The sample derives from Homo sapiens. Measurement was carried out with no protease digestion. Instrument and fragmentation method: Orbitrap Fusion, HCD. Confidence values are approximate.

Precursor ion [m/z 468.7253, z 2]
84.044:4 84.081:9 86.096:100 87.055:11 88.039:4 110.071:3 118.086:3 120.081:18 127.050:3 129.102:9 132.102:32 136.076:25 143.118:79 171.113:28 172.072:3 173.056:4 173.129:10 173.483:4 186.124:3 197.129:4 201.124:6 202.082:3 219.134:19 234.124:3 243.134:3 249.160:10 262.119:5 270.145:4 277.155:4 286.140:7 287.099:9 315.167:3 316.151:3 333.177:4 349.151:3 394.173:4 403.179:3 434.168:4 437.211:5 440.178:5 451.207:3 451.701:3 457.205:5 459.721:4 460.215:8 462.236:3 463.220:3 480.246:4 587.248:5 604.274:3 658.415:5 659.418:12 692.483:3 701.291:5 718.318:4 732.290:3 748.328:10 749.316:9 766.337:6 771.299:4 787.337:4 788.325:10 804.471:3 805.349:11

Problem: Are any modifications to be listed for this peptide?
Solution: No, none.

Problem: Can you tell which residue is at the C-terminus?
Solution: L/I, leucine or isoleucine.

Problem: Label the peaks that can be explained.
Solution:
* 132.10 = y1 +I
* 219.13 = y2 +S
* 333.18 = y3 +N
* 480.25 = y4 +F
* 766.34 = y7 +DGN
* 171.11 = b2 +GL
* 286.14 = b3 +D
* 457.21 = b5 +GN
* 604.27 = b6 +F
* 718.32 = b7 +N
* 805.35 = b8 +S
* 201.12 = y2-H2O
* 315.17 = y3-H2O
* 316.15 = y3-NH3
* 462.24 = y4-H2O
* 463.22 = y4-NH3
* 748.33 = y7-H2O
* 749.32 = y7-NH3
* 440.18 = b5-NH3
* 587.25 = b6-NH3
* 701.29 = b7-NH3
* 787.34 = b8-H2O
* 788.33 = b8-NH3
* 143.12 = a2
* 459.72 = precursor-H2O^2
* 460.22 = precursor-NH3^2
* 172.07 = internal GN
* 173.06 = internal DG
* 202.08 = internal NS
* 234.12 = internal NF-CO
* 262.12 = internal NF
* 287.10 = internal DGN
* 349.15 = internal FNS
* 434.17 = internal DGNF
* 86.10 = imm L/I
* 87.06 = imm N
* 88.04 = imm D
* 120.08 = imm F

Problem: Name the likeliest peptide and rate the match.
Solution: GLDGNFNSI (99%)

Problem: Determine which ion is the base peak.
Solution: The peak at m/z 86.096 belongs to imm L/I, i.e. the immonium ion of leucine or isoleucine.